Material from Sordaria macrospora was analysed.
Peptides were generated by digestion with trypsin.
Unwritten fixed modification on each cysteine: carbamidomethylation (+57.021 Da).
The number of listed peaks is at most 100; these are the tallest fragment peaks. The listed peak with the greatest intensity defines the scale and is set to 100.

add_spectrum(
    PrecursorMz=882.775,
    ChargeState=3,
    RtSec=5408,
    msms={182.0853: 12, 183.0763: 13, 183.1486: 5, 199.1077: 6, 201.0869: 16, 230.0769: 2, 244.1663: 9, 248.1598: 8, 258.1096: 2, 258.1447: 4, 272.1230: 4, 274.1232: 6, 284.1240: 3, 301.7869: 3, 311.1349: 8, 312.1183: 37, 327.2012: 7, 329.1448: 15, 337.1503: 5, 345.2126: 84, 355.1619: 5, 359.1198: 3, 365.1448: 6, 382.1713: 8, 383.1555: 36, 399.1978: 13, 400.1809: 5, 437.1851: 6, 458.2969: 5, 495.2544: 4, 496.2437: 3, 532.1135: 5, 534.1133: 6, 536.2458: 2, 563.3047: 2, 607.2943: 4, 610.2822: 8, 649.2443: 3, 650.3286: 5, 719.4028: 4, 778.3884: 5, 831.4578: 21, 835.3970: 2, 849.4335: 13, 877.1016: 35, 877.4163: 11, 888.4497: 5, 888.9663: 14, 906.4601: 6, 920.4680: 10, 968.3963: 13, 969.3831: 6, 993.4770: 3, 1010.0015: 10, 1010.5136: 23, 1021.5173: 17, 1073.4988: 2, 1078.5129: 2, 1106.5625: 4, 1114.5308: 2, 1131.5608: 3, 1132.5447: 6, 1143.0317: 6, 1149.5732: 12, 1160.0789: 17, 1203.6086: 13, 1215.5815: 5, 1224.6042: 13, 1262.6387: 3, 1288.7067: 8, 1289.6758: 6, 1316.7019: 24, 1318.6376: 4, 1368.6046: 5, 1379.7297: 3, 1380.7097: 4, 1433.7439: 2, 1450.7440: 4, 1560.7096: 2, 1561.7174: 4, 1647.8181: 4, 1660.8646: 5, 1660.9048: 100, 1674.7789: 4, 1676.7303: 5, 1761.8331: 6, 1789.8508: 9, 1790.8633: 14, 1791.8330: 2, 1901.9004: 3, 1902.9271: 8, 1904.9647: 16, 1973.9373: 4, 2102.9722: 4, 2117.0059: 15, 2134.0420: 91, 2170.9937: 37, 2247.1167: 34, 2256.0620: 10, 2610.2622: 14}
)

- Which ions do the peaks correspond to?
  y2 +TK 248.1598; y3 +P 345.2126; y4 +I 458.2969; y6 +FN 719.4028; y11 1379.7297; y14 +PIA 1660.9048; y16 +ED 1904.9647; y17++ +N 1010.0015; y18 +D 2134.0420; y19 +L 2247.1167; b3 +QAE 329.1448; b4 +A 400.1809; y3-H2O 327.2012; y12-NH3 1433.7439; y18-NH3 2117.0059; y21-NH3++ 1215.5815; b2-NH3 183.0763; b3-H2O 311.1349; b3-NH3 312.1183; b4-H2O 382.1713; b4-NH3 383.1555; b5-H2O 495.2544; b5-NH3 496.2437; b6-H2O 610.2822; b9-H2O 968.3963; b9-NH3 969.3831; b19-H2O 2170.9937; b20-NH3++ 1143.0317; precursor-NH3+++ 877.1016; int. PT 199.1077; int. AE 201.0869; int. DN 230.0769; int. AEA 272.1230; int. DNE 359.1198

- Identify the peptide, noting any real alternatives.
  QAEALDNEDPIAFIRDEFNIPTK
Confidence: 99%